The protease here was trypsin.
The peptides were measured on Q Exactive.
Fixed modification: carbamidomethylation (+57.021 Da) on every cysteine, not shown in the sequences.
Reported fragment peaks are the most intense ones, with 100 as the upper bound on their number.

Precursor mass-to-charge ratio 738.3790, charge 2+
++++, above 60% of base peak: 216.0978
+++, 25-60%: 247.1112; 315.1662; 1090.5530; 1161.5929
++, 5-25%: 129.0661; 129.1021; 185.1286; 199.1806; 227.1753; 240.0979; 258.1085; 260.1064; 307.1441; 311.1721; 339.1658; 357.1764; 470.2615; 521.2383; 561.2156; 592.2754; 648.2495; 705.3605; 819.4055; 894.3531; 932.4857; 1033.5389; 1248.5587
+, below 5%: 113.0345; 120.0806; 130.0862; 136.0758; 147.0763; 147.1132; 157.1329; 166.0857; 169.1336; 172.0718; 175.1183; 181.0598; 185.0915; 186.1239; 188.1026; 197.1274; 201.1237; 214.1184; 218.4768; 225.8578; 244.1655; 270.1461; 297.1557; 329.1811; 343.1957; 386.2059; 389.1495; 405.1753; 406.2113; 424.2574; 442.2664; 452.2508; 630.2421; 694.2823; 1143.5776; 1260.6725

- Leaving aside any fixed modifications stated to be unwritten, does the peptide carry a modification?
  Nope.

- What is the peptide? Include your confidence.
  * TNVAGTLNLADVCK (near certain)

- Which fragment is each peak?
  int(AG): 129.07
y1-H2O: 129.10
y1-NH3: 130.09
y1: 147.11
int(LA-CO): 157.13
int(LA): 185.13
int(NV-CO): 186.12
a2: 188.10
int(NV): 214.12
b2: 216.10
int(VC): 260.11
b3-H2O: 297.16
y2: 307.14
int(TLN-H2O): 311.17
b3: 315.17
int(TLN): 329.18
int(AGTL): 343.20
b4: 386.21
y3: 406.21
int(TLNL): 442.27
y4: 521.24
y5: 592.28
y6: 705.36
y7: 819.41
y8: 932.49
y9: 1033.54
y10: 1090.55
y11-H2O: 1143.58
y11: 1161.59
y12: 1260.67

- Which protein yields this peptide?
  UDP-glucose 4,6-dehydratase (A0A3Q7HE62), residues 464 to 477.